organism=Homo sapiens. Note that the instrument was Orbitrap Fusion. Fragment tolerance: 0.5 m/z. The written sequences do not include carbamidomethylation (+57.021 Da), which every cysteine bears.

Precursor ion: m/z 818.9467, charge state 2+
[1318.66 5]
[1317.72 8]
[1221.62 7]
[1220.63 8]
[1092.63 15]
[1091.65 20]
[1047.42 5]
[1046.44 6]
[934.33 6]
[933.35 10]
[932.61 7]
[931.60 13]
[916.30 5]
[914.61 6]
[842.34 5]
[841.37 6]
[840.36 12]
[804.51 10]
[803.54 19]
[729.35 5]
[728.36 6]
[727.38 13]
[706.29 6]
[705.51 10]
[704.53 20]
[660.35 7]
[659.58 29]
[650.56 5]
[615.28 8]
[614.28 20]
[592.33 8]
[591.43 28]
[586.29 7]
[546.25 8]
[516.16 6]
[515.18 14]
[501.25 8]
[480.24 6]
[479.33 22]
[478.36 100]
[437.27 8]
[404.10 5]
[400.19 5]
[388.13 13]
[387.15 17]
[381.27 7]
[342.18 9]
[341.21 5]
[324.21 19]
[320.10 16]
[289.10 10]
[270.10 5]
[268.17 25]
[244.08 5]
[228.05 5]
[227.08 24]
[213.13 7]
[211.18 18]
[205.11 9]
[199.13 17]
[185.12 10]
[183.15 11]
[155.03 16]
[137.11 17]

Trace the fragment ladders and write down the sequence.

A neutral mass of 1635.879 Da follows from the precursor at m/z 818.9467 with charge 2+.

y series read C-terminus first; origin at water plus a proton (19.018):
y 155.03: +136.01 = an unresolved gap
y 268.17: +113.14 = L/I
y 381.27: +113.10 = L/I
y 478.36: +97.09 = P
y 591.43: +113.07 = L/I
y 704.53: +113.10 = L/I
y 803.54: +99.01 = V
y 931.60: +128.06 = K/Q
y 1091.65: +160.05 = C(+57.02)
y 1220.63: +128.98 = E
y 1317.72: +97.09 = P
Last y -> MH+ (whole peptide): 319.17 = perhaps R + Y (order unknown)

b series, N-terminal end first, starting from the mass of a proton (1.007):
b2 205.11: +204.10 = perhaps F + G, or G + M(+15.99) (order unknown)
b3 320.10: +114.99 = D
b5 546.25: +226.15 = perhaps E + P, or L/I + L/I (order unknown)
b 933.35: +387.10 = an unresolved gap
b 1046.44: +113.09 = L/I

Sequence with mass gaps: <204.10>DPEC(K/Q)VLLPLL<136.01>. Mass does not tell L from I, so L stands for either.

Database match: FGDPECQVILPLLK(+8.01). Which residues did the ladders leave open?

Gap 204.10 -> FG (204.090)
Gap 136.01 -> K(+8.01) (136.109)
Peptide mass: 1635.879 Da (calculated).

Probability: 0.99
Explained peaks: 137.11 = y1-H2O, 155.03 = y1, 205.11 = b2, 268.17 = y2, 320.10 = b3, 381.27 = y3, 478.36 = y4, 479.33 = y4 isotope, 546.25 = b5, 591.43 = y5, 592.33 = y5 isotope, 659.58 = y11++, 704.53 = y6, 705.51 = y6 isotope, 803.54 = y7, 804.51 = y7 isotope, 914.61 = y8-NH3, 916.30 = b8-NH3, 931.60 = y8, 932.61 = y8 isotope, 933.35 = b8, 934.33 = b8 isotope, 1046.44 = b9, 1091.65 = y9, 1092.63 = y9 isotope, 1220.63 = y10, 1221.62 = y10 isotope, 1317.72 = y11, 1318.66 = y11 isotope